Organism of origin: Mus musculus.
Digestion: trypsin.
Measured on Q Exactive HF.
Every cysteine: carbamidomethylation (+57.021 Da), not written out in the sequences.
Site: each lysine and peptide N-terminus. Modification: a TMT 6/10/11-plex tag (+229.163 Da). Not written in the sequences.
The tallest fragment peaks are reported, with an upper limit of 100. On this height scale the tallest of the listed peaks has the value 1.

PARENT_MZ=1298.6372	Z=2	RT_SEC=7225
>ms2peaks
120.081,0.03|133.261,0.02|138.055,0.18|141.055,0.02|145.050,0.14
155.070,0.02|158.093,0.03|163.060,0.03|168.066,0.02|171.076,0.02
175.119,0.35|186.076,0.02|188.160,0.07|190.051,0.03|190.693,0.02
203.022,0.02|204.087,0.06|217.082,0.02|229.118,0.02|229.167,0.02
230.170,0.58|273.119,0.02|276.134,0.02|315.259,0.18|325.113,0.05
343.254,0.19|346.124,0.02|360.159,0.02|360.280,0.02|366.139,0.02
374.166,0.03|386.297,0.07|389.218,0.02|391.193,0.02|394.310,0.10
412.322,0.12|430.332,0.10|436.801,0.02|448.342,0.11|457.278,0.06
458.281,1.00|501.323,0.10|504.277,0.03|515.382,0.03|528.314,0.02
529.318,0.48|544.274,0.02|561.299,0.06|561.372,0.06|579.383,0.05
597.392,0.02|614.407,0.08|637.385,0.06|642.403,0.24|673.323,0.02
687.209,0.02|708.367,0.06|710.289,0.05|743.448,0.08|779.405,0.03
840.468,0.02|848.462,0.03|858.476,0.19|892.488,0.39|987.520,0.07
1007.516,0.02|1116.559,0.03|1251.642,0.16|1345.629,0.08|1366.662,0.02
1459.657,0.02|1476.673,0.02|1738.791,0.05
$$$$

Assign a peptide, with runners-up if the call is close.
1) LDAITDEENDMLDLAFGLTDR: firm, 99%

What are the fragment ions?
120.081 (imm(F)); 158.093 (y1-NH3); 175.119 (y1); 217.082 (int TD); 229.118 (int LD); 230.170 (cleaved tag); 273.119 (y2-NH3); 276.134 (int AFG); 315.259 (a1); 343.254 (b1); 346.124 (int TDE); 360.159 (int DML); 374.166 (y3-NH3); 389.218 (int LAFG); 391.193 (y3); 458.281 (b2); 501.323 (a3); 504.277 (y4); 529.318 (b3); 544.274 (y5-NH3); 561.299 (y5); 614.407 (a4); 642.403 (b4); 708.367 (y6); 743.448 (b5); 779.405 (y7); 840.468 (b6-H2O); 858.476 (b6); 892.488 (y8); 987.520 (b7); 1007.516 (y9); 1116.559 (b8); 1251.642 (y11); 1345.629 (b10); 1366.662 (y12); 1459.657 (b11-NH3); 1476.673 (b11); 1738.791 (y15)